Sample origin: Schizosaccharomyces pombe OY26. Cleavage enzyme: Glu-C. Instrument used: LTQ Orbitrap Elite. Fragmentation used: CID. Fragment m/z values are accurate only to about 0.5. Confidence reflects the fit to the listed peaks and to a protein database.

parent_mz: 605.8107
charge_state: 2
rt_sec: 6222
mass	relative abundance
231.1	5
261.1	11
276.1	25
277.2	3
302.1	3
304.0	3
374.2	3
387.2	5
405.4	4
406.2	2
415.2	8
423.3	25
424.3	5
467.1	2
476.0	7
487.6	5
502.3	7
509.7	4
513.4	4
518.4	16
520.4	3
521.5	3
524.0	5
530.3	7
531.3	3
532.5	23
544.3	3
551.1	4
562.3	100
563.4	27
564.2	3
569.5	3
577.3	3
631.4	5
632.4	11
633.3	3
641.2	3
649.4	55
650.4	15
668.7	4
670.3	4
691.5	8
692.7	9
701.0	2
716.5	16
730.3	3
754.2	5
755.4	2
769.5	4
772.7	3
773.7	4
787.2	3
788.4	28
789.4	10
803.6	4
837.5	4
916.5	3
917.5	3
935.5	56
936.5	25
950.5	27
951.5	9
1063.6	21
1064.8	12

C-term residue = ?
Glutamate, written E.

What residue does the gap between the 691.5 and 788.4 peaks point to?
The difference is 96.9, which corresponds to proline (P), residue mass 97.1.

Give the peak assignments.
261.1 is y2, 562.3 is y5, 691.5 is y6, 788.4 is y7, 935.5 is y8, 276.1 is b2, 423.3 is b3, 520.4 is b4, 649.4 is b5, 803.6 is b7, 950.5 is b8, 544.3 is y5-H2O, 917.5 is y8-H2O, 405.4 is b3-H2O, 502.3 is b4-H2O, 631.4 is b5-H2O, 632.4 is b5-NH3, 532.5 is y9^2 or b9^2, 1063.6 is y9 or b9, 424.3 is b3 13C, 563.4 is y5 13C, 633.3 is b5-NH3 13C, 650.4 is b5 13C, 789.4 is y7 13C, 936.5 is y8 13C, 951.5 is b8 13C

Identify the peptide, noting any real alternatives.
FKFPEPGFLE
Estimated confidence: very strong, 99%
Alternatives: n/a

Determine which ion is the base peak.
m/z 562.3 is y5: the last 5 residues (PGFLE), charge 1+.